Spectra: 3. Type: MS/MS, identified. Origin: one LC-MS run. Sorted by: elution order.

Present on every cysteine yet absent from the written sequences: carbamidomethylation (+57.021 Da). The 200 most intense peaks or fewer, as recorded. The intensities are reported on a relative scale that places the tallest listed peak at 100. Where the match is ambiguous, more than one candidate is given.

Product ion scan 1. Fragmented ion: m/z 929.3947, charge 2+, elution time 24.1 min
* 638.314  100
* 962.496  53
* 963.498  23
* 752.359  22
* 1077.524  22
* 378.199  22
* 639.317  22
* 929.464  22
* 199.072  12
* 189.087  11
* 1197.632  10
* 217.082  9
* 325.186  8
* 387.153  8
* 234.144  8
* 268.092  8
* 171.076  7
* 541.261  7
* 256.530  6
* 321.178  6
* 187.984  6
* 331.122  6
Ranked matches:
1) DTSTNDM(ox)DPLNPYGSSK (firm)
Elemental formula: C75H116N20O33S | Calculated monoisotopic mass: 1856.7734 Da | Explained intensity: 84% | Order not shown by the fragments: D1-T2, S3-M7, P9-L10, S16-K17
Peaks accounted for: y2 at 234.144; y3 at 321.178; y4 at 378.199; y5 at 541.261; y6 at 638.314; y7 at 752.359; y9 at 962.496; y10 at 1077.524; b2 at 217.082; b2-H2O at 199.072; b4-H2O at 387.153; a2 at 189.087; internal PLN at 325.186; y6 M+1 at 639.317; y9 M+1 at 963.498

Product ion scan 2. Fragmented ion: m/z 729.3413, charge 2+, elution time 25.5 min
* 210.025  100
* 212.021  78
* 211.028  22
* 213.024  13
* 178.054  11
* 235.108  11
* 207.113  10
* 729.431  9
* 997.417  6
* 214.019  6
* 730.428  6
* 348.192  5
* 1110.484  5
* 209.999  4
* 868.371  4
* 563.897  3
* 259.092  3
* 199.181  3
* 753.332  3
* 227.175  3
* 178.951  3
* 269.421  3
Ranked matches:
1) SFIIEDSNSSSSGK (good)
Elemental formula: C60H96N16O26 | Calculated monoisotopic mass: 1456.6682 Da | Explained intensity: 14% | Order not shown by the fragments: S1-F2, S7-K14
Peaks accounted for: y8 at 753.332; y9 at 868.371; y10 at 997.417; y11 at 1110.484; b2 at 235.108; b3 at 348.192; a2 at 207.113

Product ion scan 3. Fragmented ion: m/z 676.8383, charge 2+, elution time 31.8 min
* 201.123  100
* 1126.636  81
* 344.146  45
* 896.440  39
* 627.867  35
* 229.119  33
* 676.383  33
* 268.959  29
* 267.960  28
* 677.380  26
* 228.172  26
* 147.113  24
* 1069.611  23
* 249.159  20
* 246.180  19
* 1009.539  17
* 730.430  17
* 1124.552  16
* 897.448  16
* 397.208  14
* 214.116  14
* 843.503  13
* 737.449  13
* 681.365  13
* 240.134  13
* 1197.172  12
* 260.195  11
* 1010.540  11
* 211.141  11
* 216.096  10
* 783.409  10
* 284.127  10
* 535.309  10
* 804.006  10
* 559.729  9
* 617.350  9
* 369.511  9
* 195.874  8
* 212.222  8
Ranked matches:
1) DLDINTNFSSVK (firm)
Elemental formula: C58H93N15O22 | Calculated monoisotopic mass: 1351.6620 Da | Explained intensity: 44% | Order not shown by the fragments: D1-L2, N5-T6, N7-S10
Peaks accounted for: y1 at 147.113; y2 at 246.180; y6 at 681.365; y8 at 896.440; y9 at 1009.539; y10 at 1124.552; b2 at 229.119; b3 at 344.146; y2-H2O at 228.172; a2 at 201.123; internal NT at 216.096; y8 M+1 at 897.448; y9 M+1 at 1010.540

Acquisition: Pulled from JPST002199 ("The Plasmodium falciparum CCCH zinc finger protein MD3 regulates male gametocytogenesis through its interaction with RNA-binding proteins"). BioID proximity labelling in gametocytes, streptavidin enrichment of biotinylated proteins, then LC-MS/MS proteomics. Sample details: organism: Plasmodium falciparum. Digestion: trypsin. Which fragmentation method? HCD.